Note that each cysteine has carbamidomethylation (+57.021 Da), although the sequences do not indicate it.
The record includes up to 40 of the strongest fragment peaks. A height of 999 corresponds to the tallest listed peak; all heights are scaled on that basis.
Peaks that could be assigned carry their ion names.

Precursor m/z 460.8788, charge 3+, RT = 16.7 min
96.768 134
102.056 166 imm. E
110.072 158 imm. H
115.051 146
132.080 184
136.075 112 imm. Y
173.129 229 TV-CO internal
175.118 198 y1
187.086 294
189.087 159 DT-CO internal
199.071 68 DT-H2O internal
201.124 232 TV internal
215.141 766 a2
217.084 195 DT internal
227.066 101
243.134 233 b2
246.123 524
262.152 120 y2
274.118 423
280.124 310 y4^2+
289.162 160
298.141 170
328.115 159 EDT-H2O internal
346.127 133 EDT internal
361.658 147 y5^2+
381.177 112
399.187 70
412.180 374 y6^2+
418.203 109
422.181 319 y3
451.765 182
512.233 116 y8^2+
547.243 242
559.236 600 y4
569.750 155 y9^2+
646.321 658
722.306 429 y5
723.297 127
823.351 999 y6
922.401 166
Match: LEDTVTYHCSR
Est. probability: 99%
Not ruled out: none
Chemical formula: C57H89N17O21S
Monoisotopic mass: 1379.6140 Da
Bonds covered: 8 of 10
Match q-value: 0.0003
Neutral mass: 1379.615 Da

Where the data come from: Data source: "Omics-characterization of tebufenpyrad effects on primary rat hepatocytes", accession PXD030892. The sample comes from Rattus norvegicus. The sample: treatment: vehicle (DMSO); dose: 0 µM (1% DMSO); time: 24 h. Digestion enzyme: trypsin. Measured on Q Exactive.